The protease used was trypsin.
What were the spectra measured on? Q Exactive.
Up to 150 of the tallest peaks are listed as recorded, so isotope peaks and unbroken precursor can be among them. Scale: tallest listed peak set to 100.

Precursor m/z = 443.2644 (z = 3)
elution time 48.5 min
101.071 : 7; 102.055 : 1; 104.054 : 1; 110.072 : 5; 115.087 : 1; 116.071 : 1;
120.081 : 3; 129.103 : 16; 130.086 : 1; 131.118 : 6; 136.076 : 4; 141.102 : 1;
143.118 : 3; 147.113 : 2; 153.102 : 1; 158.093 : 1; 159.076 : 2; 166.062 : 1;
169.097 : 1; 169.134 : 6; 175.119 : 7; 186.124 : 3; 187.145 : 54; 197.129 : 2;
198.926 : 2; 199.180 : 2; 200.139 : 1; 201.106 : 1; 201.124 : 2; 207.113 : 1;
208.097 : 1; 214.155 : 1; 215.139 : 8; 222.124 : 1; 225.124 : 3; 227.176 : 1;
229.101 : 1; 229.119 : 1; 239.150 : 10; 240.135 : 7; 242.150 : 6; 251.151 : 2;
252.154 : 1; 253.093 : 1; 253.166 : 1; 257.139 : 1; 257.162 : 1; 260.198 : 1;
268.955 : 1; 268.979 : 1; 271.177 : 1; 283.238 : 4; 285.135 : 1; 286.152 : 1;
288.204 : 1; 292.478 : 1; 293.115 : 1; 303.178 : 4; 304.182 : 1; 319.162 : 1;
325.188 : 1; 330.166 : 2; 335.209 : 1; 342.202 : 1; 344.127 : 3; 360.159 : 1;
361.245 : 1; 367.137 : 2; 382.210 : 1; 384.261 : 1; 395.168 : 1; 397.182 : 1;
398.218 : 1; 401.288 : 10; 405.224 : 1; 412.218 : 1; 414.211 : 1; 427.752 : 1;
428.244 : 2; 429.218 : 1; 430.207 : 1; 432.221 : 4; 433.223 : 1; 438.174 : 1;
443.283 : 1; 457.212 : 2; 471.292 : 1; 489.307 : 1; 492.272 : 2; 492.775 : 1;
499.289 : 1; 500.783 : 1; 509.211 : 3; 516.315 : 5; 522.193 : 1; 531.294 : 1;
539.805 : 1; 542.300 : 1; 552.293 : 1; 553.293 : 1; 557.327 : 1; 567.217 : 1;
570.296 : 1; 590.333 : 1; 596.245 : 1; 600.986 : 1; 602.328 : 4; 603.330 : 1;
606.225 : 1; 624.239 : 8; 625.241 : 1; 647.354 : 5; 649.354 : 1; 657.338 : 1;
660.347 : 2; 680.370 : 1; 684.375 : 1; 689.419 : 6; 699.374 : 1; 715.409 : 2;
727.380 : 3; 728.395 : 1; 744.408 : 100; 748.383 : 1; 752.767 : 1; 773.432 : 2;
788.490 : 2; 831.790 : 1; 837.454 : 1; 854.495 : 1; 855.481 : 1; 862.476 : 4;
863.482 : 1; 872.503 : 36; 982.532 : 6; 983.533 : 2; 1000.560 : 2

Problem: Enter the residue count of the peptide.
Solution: The peptide has 11 residues.

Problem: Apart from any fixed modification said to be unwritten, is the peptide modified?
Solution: No, none.

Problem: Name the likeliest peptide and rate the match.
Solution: {"TIIQKPMDLLR": "confident"}

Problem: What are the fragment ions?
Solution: 744.408 y6, 187.145 a2, 872.503 y7, 401.288 y3, 215.139 b2, 101.071 immonium Q, 175.119 y1, 242.150 internal IQ, 516.315 y4, 647.354 y5, 344.127 internal PMD, 727.380 y6-NH3, 197.129 b2-H2O, 457.212 internal PMDL, 1000.560 y8, 199.180 internal II-CO, 201.124 internal DL-CO, 428.244 y7-NH3²⁺, 492.272 y8-NH3²⁺, 855.481 y7-NH3, 288.204 y2, 229.119 internal DL, 570.296 internal PMDLL, 158.093 y1-NH3, 214.155 internal IQ-CO, 854.495 y7-H2O, 229.101 internal PM, 201.106 internal PM-CO, 227.176 internal II, 557.327 y9²⁺, 360.159 internal MDL, 257.162 internal QK, 271.177 y2-NH3, 500.783 y8²⁺, 104.054 immonium M, 384.261 y3-NH3, 499.289 y4-NH3, 427.752 y7-H2O²⁺, 342.202 internal DLL, 492.775 y8-NH3²⁺ iso1
Another precursor seems to contribute: NVIHFLGIEQR/3 at m/z 442.58, with 303.178 y2, 432.221 y3, 602.328 y5, 715.409 y6, 862.476 y7